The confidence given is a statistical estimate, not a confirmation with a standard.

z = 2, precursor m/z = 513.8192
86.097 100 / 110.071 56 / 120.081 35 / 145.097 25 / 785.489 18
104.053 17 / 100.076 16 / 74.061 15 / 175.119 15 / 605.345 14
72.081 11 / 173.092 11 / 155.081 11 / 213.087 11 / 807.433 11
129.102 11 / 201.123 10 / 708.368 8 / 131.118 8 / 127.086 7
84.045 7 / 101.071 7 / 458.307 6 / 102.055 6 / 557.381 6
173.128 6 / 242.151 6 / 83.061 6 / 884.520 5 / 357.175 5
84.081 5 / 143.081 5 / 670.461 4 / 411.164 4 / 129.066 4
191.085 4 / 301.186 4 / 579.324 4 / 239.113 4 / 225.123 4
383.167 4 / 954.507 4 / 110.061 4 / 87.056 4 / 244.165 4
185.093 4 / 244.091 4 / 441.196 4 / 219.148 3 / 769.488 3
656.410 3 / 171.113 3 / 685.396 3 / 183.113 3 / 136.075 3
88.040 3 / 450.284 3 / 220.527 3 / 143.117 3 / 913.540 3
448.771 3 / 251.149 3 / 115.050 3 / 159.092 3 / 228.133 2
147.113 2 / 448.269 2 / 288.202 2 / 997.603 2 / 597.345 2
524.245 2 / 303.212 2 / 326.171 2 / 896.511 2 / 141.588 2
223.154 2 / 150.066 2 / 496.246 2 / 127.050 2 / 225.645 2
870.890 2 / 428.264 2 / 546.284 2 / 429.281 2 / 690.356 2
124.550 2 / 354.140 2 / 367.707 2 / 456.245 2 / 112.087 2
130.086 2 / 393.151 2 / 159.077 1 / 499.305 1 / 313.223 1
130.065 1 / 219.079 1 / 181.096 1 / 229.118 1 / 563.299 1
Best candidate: IQDIVGILR (prob. 99%)
Modified residues: none | Molecular formula: C46H83N13O13 | Monoisotopic mass: 1025.6233 Da | Precursor mass error: +0.5 ppm | Explained intensity: 32% | Protein: 28S rRNA (cytosine(4447)-C(5))-methyltransferase (NOP2, P46087) | Residues: 243-251 | Measured neutral mass: 1025.624 Da | Order not fixed by the main ion series: G6-I7
Assigned peaks: 72.08 (immonium V), 84.05 (immonium Q-NH3), 86.10 (immonium L/I), 88.04 (immonium D), 101.07 (immonium Q), 112.09 (immonium R-NH3), 175.12 (y1), 225.12 (b2-NH3), 242.15 (b2), 288.20 (y2), 357.18 (b3), 448.27 (y8-H2O++), 448.77 (y8-NH3++), 456.25 (QDIV internal), 458.31 (y4), 557.38 (y5), 670.46 (y6), 785.49 (y7), 896.51 (y8-NH3), 913.54 (y8)
Another precursor seems to contribute: ATAGDTHLGGEDFDNRLVNHFVEEFKR, 6+, precursor 513.25. Ions: 173.09 (b2), 303.21 (y2), 450.28 (y3), 579.32 (y4), 708.37 (y5), 807.43 (y6), 954.51 (y7)

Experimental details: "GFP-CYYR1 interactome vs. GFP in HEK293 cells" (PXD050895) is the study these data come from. The sample was obtained from Homo sapiens. The sample: strain: HEK293; material: cell lysate; extract: GFP-Trap affinity pull-down. The enzyme used for digestion was trypsin. MS/MS on Q Exactive HF-X, fragmentation by HCD.